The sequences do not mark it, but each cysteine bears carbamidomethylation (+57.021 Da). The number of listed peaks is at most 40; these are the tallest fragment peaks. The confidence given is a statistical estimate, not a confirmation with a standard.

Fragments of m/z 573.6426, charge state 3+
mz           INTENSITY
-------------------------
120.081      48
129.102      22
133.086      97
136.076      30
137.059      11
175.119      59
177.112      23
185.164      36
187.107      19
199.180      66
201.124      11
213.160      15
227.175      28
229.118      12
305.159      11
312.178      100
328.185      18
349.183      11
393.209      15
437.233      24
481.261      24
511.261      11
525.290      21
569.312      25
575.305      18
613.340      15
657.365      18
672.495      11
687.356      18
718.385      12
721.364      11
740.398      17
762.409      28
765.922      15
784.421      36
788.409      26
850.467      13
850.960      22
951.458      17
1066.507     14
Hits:
* LLVLDVDYTLFDHR (prob. 99%)
Modified residues: none
Calculated monoisotopic mass: 1717.9039 Da
Precursor mass error: +1.2 ppm
Share of listed intensity explained: 41%
Protein's organism: Homo sapiens
Observed mass: 1717.906 Da
Order taken from the database: V3-V6, L10-D12
Ion assignments: [(120.081, "imm(F)"), (136.076, "imm(Y)"), (175.119, "y1"), (199.180, "a2"), (227.175, "b2"), (312.178, "y2"), (328.185, "int VLD"), (687.356, "y5"), (788.409, "y6"), (951.458, "y7"), (1066.507, "y8")]

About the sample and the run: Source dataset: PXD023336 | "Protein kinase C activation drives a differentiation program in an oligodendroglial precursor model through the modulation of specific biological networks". Organism: Homo sapiens. Sample details: strain: MO3.13 oligodendroglial cell line; material: cells; treatment: untreated control; medium: DMEM high glucose with 10% FBS. The proteins had been digested by trypsin. MS instrument: Q Exactive | fragmentation: HCD.